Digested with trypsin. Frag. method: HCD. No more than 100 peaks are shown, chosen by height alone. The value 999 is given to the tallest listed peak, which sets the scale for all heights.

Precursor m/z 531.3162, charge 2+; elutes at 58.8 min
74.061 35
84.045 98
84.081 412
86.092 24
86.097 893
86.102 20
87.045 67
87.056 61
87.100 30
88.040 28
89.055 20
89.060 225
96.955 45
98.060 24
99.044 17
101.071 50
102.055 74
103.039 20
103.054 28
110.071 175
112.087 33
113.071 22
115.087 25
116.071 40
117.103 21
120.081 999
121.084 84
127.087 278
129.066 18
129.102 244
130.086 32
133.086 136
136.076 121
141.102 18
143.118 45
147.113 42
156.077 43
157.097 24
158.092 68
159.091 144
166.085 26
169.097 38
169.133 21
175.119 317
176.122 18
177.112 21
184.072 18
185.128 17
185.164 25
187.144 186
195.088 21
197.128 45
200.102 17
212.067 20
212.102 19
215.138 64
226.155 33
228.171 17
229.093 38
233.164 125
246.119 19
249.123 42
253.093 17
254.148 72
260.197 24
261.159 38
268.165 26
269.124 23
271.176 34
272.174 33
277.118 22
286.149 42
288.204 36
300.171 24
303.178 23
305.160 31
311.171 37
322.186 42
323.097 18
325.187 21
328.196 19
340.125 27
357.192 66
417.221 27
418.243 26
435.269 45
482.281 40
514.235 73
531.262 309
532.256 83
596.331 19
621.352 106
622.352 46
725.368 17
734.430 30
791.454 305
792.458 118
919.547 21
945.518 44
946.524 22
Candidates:
1. (carb)-VKGLWLFR (65%)
2. VK(carb)GLWLFR (25%)
Same sequence; the site is what is uncertain.
Labelled peaks, assuming the first:
- 175.119: y1
- 322.186: y2
- 435.269: y3
- 621.352: y4
- 734.430: y5
- 791.454: y6
- 919.547: y7
- 271.176: b2
- 328.196: b3
- 158.092: y1-NH3
- 305.160: y2-NH3
- 418.243: y3-NH3
- 254.148: b2-NH3
- 311.171: b3-NH3
- 115.087: a1
- 233.164: internal-LF-CO
- 261.159: internal-LF
- 272.174: internal-LW-CO
- 300.171: internal-LW
- 357.192: internal-GLW
- 84.081: imm. K-NH3
- 86.097: imm. L/I
- 112.087: imm. R-NH3
- 120.081: imm. F
- 159.091: imm. W
- 121.084: imm. F isotope
- 176.122: y1 isotope
- 622.352: y4 isotope
- 792.458: y6 isotope